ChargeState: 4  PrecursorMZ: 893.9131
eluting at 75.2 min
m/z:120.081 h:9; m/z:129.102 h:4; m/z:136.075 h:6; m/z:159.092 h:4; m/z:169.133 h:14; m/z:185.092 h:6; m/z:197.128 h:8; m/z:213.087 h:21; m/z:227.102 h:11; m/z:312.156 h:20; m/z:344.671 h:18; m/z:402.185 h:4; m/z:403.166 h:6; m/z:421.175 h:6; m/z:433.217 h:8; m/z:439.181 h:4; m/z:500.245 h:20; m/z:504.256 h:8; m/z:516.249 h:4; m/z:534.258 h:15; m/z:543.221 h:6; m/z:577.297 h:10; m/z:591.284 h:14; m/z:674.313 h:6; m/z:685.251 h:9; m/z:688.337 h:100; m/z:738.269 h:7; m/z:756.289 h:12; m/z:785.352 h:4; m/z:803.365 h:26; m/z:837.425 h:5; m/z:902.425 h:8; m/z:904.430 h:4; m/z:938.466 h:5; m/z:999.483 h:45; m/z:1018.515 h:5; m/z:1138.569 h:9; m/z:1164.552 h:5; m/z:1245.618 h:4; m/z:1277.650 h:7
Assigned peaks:
y_4: 433.217
y_5 +A: 504.256
y_6 +S: 591.284
y_7 +P: 688.337
y_7^2+: 344.671
y_8 +D: 803.365
y_8^2+: 402.185
y_9 +V: 902.425
y_10 +P: 999.483
y_10^2+: 500.245
y_20^2+: 1138.569
b_4: 421.175
b_5 +L: 534.258
b_6 +C(+47.98): 685.251
b_7 +A: 756.289
y_8-H2O: 785.352
b_4-H2O: 403.166
b_5-H2O: 516.249
internal PV-CO: 169.133
internal PS: 185.092
internal PV: 197.128
internal PD: 213.087
internal PE: 227.102
internal PVD: 312.156
internal PDPE: 439.181
F immonium: 120.081
W immonium: 159.092
Proposed sequence: TATM(+15.99)LC(+47.98)AASGNPDPEITWFKDFLPVDPSASNGR
How sure: 0.40

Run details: The study covers Mus musculus and Rattus norvegicus. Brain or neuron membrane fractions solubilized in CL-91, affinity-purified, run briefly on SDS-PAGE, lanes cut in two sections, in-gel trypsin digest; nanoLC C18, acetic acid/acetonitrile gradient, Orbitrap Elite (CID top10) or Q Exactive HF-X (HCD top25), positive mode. Protease used: trypsin.